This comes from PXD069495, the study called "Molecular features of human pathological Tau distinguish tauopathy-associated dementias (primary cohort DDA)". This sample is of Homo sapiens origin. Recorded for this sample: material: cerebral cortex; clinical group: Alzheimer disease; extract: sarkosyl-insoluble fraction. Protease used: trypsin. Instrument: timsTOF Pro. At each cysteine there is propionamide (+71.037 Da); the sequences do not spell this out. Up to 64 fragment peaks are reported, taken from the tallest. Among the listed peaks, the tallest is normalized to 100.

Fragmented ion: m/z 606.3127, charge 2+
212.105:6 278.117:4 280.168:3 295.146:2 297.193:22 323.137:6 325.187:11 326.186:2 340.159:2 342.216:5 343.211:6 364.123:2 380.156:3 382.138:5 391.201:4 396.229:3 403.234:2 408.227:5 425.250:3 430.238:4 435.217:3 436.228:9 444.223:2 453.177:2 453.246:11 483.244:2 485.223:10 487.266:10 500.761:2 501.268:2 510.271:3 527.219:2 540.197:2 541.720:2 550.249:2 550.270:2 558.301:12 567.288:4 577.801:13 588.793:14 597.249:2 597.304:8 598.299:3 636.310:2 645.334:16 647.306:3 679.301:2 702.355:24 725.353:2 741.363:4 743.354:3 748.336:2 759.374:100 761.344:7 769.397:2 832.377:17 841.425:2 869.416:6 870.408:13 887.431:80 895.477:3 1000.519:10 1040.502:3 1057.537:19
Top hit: GPGLQGGSAGSPAR - confident
PTMs: none; Molecular formula: C49H82N18O18; Calculated mass: 1210.6054 Da; Error: +4.5 ppm; Cleavages seen: 11 of 13; Protein's organism: Homo sapiens; Termini: one end was not made by the enzyme
Ions assigned: 759.374 -> y9, 887.431 -> y10, 702.355 -> y8, 297.193 -> a4, 1057.537 -> y12, 645.334 -> y7, 577.801 -> y13^2, 870.408 -> y10-17, 558.301 -> y6, 453.246 -> b5, 325.187 -> b4, 1000.519 -> y11, 487.266 -> y5, 597.304 -> p-18^2, 869.416 -> b11, 343.211 -> y3, 212.105 -> b3, 567.288 -> b7, 741.363 -> y9-18, 430.238 -> y4, 435.217 -> y10-18^2, 1040.502 -> y12-17, 425.250 -> a5, 510.271 -> b6, 725.353 -> b9, 326.186 -> y3-17, 500.761 -> y11^2, 550.270 -> b7-17, 444.223 -> y10^2, 636.310 -> b8-18